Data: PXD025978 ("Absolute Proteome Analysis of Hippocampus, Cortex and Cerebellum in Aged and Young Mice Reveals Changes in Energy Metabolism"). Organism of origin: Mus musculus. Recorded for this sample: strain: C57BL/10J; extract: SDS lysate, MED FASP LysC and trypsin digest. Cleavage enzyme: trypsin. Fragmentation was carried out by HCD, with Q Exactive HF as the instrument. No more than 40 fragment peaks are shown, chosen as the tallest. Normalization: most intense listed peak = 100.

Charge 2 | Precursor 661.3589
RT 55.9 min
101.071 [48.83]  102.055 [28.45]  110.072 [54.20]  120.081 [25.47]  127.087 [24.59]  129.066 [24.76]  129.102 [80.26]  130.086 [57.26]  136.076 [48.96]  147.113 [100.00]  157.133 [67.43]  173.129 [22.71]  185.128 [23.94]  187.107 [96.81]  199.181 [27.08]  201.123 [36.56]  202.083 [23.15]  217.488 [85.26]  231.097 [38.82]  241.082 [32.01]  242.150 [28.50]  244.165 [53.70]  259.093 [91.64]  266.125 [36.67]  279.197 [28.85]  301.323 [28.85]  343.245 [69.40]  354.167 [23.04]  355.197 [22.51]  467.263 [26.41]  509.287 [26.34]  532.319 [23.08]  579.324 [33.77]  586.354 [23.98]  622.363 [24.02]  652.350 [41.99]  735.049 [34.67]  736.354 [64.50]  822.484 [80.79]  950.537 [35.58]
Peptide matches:
* EELQSLLHQPK - 0.99
Mods: none | Monoisotopic mass: 1320.7038 Da | Precursor mass error: -0.4 ppm | Share of listed intensity explained: 58% | Cleavages seen: 7 of 10 | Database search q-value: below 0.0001 | Protein's organism: Mus musculus | Neutral mass: 1320.703 Da
Assignments: 147.113 y1; 244.165 y2; 509.287 y4; 622.363 y5; 822.484 y7; 950.537 y8; 532.319 y9(2+); 259.093 b2; 129.102 y1-H2O; 130.086 y1-NH3; 355.197 y3-NH3; 467.263 y8-NH3(2+); 241.082 b2-H2O; 354.167 b3-H2O; 102.055 a1; 231.097 a2; 652.350 precursor-H2O(2+); 173.129 int. SL-CO; 201.123 int. SL; 242.150 int. LQ; 266.125 int. HQ; 101.071 Q immonium; 110.072 H immonium